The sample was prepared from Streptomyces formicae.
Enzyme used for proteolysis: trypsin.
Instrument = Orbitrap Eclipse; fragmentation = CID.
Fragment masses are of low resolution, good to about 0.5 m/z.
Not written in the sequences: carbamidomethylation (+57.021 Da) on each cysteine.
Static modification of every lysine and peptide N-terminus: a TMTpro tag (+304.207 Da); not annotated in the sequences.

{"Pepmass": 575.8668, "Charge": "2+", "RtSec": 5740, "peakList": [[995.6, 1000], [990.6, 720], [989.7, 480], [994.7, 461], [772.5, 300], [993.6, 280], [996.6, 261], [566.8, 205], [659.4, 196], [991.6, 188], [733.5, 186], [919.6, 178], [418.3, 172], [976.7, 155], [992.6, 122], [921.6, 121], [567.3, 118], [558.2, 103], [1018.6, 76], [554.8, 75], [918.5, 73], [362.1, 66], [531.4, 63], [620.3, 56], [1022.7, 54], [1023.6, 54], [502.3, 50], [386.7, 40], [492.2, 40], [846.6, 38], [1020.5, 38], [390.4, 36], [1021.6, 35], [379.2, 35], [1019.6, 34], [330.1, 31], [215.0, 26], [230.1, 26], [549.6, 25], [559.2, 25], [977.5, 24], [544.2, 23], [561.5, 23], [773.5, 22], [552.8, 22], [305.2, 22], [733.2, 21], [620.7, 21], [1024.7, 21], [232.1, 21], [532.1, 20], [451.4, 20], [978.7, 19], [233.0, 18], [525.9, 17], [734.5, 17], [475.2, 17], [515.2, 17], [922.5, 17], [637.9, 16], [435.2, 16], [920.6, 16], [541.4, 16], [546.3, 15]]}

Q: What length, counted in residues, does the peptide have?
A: It contains 7 residues.

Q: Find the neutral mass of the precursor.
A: 1149.719 Da, obtained as 2 × (m/z − 1.00728).

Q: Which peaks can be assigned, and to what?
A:
b4	772.5
precursor-18(2+)	566.8
b3	659.4
y6	733.5
b5	919.6
b1	418.3
b6	976.7
b2	531.4
y5	620.3
y4	492.2
a1	390.4
y3	379.2
b6+i	977.5
b4+i	773.5
y2	232.1
y6+i	734.5
b5+i	920.6

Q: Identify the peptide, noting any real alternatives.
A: LLQLFGR
Confidence: 99%
Alternatives: none

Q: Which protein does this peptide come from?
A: Acetylornithine aminotransferase (argD, A0A291Q3S8), residues 90 to 96.

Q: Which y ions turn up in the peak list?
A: y2, y3, y4, y5 and y6.